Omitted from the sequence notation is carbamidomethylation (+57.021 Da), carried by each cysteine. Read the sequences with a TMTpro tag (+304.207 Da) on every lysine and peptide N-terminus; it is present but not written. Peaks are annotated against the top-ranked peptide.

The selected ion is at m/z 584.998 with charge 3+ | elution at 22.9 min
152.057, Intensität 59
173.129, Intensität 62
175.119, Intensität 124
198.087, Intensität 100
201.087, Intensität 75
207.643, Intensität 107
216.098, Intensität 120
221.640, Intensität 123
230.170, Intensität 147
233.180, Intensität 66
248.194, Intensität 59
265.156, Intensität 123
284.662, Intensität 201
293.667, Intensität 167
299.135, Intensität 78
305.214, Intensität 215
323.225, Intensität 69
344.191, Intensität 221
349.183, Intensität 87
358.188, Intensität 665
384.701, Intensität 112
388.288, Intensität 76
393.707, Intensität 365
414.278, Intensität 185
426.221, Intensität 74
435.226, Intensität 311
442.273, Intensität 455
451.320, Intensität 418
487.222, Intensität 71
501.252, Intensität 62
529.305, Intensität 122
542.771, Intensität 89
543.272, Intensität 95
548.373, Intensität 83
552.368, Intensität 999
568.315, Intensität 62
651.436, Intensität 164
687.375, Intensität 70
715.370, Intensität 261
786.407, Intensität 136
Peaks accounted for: 198.087 (int TN-H2O) | 201.087 (int EA) | 216.098 (int TN) | 221.640 (b_1^2+) | 265.156 (b_2^2+) | 284.662 (b_3-H2O^2+) | 293.667 (b_3^2+) | 305.214 (tag ion) | 349.183 (b_4-H2O^2+) | 358.188 (b_4^2+) | 384.701 (b_5-H2O^2+) | 393.707 (b_5^2+) | 414.278 (a_1) | 435.226 (b_6-H2O^2+) | 442.273 (b_1) | 451.320 (y_1) | 501.252 (b_7^2+) | 529.305 (b_2) | 542.771 (b_8-H2O^2+) | 543.272 (b_8-H2O^2+ M+1) | 552.368 (y_2) | 568.315 (b_3-H2O) | 651.436 (y_3) | 687.375 (a_4) | 715.370 (b_4) | 786.407 (b_5)
Interpretation: HSGEATNTVTK (confidence 0.99)
PTMs: only the fixed ones
Monoisotopic mass: 1751.9663 Da
Backbone bonds with an ion: 9 of 10

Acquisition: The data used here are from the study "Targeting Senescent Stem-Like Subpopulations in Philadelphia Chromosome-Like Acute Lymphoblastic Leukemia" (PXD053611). Sample source (organism): Mus musculus. Experimental condition: run type: fraction series; material: leukemia cells from xenograft; health: CRLF2-rearranged Ph-like B-cell acute lymphoblastic leukemia; treatment: ruxolitinib in vivo; extract: TiO2 phosphopeptide enrichment; mixed channels: ruxolitinib 0, 3, 7, 28, 56 days in two xenograft models; fraction: 14. Digest: trypsin. Mass spectrometer Q Exactive HF, fragmentation HCD.